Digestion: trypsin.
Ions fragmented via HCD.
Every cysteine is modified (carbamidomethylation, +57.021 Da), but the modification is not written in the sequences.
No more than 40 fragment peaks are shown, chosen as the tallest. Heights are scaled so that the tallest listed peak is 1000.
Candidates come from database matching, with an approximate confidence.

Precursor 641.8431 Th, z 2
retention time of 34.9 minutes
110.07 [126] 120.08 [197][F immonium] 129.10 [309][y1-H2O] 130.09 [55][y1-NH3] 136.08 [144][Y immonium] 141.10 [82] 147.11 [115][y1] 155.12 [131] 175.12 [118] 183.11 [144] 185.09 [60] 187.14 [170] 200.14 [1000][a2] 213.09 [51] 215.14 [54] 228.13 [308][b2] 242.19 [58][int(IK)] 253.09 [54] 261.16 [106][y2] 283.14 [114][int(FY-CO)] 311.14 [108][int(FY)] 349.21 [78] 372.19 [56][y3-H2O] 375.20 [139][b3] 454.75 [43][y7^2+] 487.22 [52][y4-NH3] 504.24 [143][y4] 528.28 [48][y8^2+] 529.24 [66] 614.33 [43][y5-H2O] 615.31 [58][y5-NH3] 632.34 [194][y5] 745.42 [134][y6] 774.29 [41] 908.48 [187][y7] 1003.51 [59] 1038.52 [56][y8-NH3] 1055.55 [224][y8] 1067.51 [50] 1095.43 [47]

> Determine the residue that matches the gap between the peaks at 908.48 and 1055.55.
Taking the difference yields 147.07, in agreement with phenylalanine (F), residue mass 147.07.

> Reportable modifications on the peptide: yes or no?
No reportable modification.

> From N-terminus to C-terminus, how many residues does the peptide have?
It has 10 residues.

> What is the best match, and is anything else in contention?
NIFYIKNENK
Probability: 0.99

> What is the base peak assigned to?
The peak at m/z 200.14 is a2: the first 2 residues (NI), charge 1+, minus CO.

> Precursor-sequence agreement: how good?
The calculated value is m/z 641.8431, and the resulting error is -0.1 ppm.